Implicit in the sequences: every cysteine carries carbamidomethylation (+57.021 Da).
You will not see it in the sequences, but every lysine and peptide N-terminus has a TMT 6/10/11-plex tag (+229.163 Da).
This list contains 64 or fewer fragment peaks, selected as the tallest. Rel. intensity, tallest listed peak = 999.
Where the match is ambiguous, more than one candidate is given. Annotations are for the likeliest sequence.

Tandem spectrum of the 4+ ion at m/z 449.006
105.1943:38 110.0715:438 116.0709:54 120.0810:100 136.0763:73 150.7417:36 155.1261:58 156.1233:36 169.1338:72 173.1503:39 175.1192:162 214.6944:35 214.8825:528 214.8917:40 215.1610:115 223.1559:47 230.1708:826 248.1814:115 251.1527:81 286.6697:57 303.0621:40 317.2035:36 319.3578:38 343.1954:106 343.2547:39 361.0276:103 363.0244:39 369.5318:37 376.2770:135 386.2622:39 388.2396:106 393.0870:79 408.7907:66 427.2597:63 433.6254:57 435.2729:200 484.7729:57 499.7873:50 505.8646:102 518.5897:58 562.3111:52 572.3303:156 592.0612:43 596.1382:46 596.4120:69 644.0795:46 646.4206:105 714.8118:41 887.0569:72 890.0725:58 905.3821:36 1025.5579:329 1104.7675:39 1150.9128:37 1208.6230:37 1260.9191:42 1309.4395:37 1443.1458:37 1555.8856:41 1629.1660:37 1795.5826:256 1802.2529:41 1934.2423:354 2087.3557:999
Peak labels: [(175.1192, "y1"), (435.2729, "y3"), (572.3303, "y4"), (286.6697, "y4++"), (251.1527, "b2++"), (343.1954, "b4++"), (484.7729, "b7++"), (1025.5579, "b8"), (110.0715, "imm H"), (120.0810, "imm F"), (230.1708, "cleaved tag")]
Potential peptides:
* RDPSPVSGPVHLFR (0.99)
Elemental formula: C78[13C]4H130N23[15N]O21
Matched intensity: 34%
Protein: N-acetylglucosamine-1-phosphotransferase subunit gamma (GNPTG, Q9UJJ9)
Organism: Homo sapiens

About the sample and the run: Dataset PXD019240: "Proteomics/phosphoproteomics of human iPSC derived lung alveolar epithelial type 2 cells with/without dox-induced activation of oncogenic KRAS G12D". Derived from Homo sapiens. The sample: strain: iPSC line with NKX2-1 GFP and SFTPC tdTomato reporters; material: iPSC-derived alveolar epithelial type 2 cells; genotype: doxycycline-inducible KRAS G12D in AAVS1; extract: whole proteome; tmt mix: doxycycline vs vehicle. Proteins were digested with trypsin. Recorded on Q Exactive HF-X. The peak lists were processed by MaxQuant, which moves fragments of known charge to their 1+ m/z.